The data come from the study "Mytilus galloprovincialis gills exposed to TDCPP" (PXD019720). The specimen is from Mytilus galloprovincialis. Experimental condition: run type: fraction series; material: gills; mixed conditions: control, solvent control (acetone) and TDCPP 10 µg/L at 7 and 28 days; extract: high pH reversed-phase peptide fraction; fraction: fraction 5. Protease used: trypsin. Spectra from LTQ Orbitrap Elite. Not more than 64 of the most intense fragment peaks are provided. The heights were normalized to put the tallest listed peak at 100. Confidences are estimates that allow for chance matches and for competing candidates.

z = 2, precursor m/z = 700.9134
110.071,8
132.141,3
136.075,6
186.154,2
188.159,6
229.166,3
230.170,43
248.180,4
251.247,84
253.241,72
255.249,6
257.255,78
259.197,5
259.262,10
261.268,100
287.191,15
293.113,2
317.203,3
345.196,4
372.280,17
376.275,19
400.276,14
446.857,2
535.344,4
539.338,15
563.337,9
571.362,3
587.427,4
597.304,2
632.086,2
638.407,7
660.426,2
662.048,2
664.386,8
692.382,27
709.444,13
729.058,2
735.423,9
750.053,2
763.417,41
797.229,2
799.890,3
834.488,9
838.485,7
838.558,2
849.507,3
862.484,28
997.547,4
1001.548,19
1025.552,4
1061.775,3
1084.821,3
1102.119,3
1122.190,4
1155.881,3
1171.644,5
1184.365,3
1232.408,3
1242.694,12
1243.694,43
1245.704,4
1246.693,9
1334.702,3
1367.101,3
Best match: (+229.16)-GIYEAVYK(+229.16), probability 99%
Modifications: a TMT 6/10/11-plex tag on the N-terminus and a TMT 6/10/11-plex tag on K8; Elemental formula: C61[13C]8H107N11[15N]2O17; Monoisotopic mass: 1399.8117 Da; Error: +0.4 ppm; Intensity explained: 38%; From protein: Xaa-Pro dipeptidase (MGAL_10B024948, A0A8B6H1I8); Position in protein: 258-265; Organism: Mytilus galloprovincialis; Precursor neutral mass: 1399.812 Da; Stretches of unproven order: none
Peak assignments:
110.071,8 [n/a]
132.141,3 [n/a]
136.075,6 [Imm-Y]
186.154,2 [n/a]
188.159,6 [n/a]
229.166,3 [n/a]
230.170,43 [whole tag]
248.180,4 [n/a]
251.247,84 [n/a]
253.241,72 [n/a]
255.249,6 [n/a]
257.255,78 [n/a]
259.197,5 [a1]
259.262,10 [n/a]
261.268,100 [n/a]
287.191,15 [b1]
293.113,2 [n/a]
317.203,3 [n/a]
345.196,4 [n/a]
372.280,17 [a2]
376.275,19 [y1]
400.276,14 [b2]
446.857,2 [n/a]
535.344,4 [a3]
539.338,15 [y2]
563.337,9 [b3]
571.362,3 [n/a]
587.427,4 [n/a]
597.304,2 [n/a]
632.086,2 [n/a]
638.407,7 [y3]
660.426,2 [n/a]
662.048,2 [n/a]
664.386,8 [a4]
692.382,27 [b4]
709.444,13 [y4]
729.058,2 [n/a]
735.423,9 [a5]
750.053,2 [n/a]
763.417,41 [b5]
797.229,2 [n/a]
799.890,3 [n/a]
834.488,9 [a6]
838.485,7 [y5]
838.558,2 [n/a]
849.507,3 [n/a]
862.484,28 [b6]
997.547,4 [n/a]
1001.548,19 [y6]
1025.552,4 [b7]
1061.775,3 [n/a]
1084.821,3 [n/a]
1102.119,3 [n/a]
1122.190,4 [n/a]
1155.881,3 [n/a]
1171.644,5 [n/a]
1184.365,3 [n/a]
1232.408,3 [n/a]
1242.694,12 [n/a]
1243.694,43 [n/a]
1245.704,4 [n/a]
1246.693,9 [n/a]
1334.702,3 [n/a]
1367.101,3 [n/a]